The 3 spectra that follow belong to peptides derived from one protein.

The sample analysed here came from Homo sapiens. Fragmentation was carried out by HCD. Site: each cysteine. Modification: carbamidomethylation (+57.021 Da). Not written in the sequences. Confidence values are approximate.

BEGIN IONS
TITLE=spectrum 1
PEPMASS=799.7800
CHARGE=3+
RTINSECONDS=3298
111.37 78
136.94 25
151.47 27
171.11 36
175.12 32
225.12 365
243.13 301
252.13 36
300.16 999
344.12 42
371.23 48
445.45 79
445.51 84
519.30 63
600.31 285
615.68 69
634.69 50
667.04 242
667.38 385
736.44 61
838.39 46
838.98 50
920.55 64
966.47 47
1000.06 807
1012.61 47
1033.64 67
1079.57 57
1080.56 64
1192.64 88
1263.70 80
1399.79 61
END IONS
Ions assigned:
175.12 y1
252.13 y4(2+)
600.31 y5
966.47 y8
1079.57 y9
1192.64 y10
1263.70 y11
838.98 y15(2+)
1000.06 y19(2+)
243.13 b2
300.16 b3
225.12 b2-H2O
171.11 internal LG
1080.56 y9 isotope
Peptide call: (+42.01)-SLGVPGPATLAKALLQTHPEAQR
Chance of being right: 99%

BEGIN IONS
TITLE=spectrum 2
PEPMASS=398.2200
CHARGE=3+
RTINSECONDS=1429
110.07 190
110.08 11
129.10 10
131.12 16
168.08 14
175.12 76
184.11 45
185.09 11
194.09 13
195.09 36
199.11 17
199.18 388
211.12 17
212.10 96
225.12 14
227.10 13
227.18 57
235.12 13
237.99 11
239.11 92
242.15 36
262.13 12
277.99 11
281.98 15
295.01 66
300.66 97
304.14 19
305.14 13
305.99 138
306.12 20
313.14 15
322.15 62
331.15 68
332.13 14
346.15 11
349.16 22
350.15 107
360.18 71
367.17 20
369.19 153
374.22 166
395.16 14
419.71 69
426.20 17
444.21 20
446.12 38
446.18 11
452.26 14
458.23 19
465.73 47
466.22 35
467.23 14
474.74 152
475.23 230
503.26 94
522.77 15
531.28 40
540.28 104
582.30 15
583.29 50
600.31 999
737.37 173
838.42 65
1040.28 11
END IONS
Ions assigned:
175.12 y1
374.22 y3
503.26 y4
600.31 y5
300.66 y5(2+)
737.37 y6
369.19 y6(2+)
838.42 y7
419.71 y7(2+)
540.28 y9(2+)
227.18 b2
582.30 y5-H2O
583.29 y5-NH3
360.18 y6-H2O(2+)
474.74 y8-H2O(2+)
475.23 y8-NH3(2+)
531.28 y9-H2O(2+)
199.18 a2
199.11 internal PE-CO
211.12 internal TH-CO
227.10 internal PE
235.12 internal HP
239.11 internal TH
242.15 internal LQ
349.16 internal QTH-H2O
367.17 internal QTH
426.20 internal PEAQ
110.07 imm. H
Peptide call: LLQTHPEAQR
Chance of being right: 99%

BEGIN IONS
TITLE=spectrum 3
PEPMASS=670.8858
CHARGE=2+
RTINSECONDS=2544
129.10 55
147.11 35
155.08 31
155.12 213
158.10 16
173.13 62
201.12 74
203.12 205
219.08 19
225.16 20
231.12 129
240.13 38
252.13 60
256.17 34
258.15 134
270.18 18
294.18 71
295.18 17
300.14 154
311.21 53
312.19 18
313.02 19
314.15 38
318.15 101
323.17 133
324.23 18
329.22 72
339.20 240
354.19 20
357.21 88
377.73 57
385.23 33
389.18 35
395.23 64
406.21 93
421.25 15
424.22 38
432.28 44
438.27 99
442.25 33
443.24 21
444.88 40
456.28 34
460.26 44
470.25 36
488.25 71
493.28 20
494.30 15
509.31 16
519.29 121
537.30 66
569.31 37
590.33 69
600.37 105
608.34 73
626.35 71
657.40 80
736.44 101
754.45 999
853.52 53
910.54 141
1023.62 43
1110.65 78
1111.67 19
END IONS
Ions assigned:
147.11 y1
432.28 y4
600.37 y6
657.40 y7
754.45 y8
377.73 y8(2+)
853.52 y9
910.54 y10
1023.62 y11
1110.65 y12
231.12 b2
318.15 b3
488.25 b5
129.10 y1-H2O
201.12 y2-NH3
736.44 y8-H2O
300.14 b3-H2O
470.25 b5-H2O
569.31 b6-H2O
203.12 a2
460.26 a5
155.08 internal PG
219.08 internal MS
240.13 internal SLG-H2O
252.13 internal PGP
258.15 internal SLG
270.18 internal LGV
323.17 internal PGPA
357.21 internal SLGV
389.18 internal MSLG
424.22 internal PGPAT
537.30 internal PGPATL
Peptide call: VMSLGVPGPATLAK
Chance of being right: 99%

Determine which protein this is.
FLYWCH family member 2 (FLYWCH2, Q96CP2).

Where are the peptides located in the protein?
VMSLGVPGPATLAK (65-78), SLGVPGPATLAKALLQTHPEAQR (67-89), LLQTHPEAQR (80-89).

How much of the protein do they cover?
Covered residues: 25/140 (18%).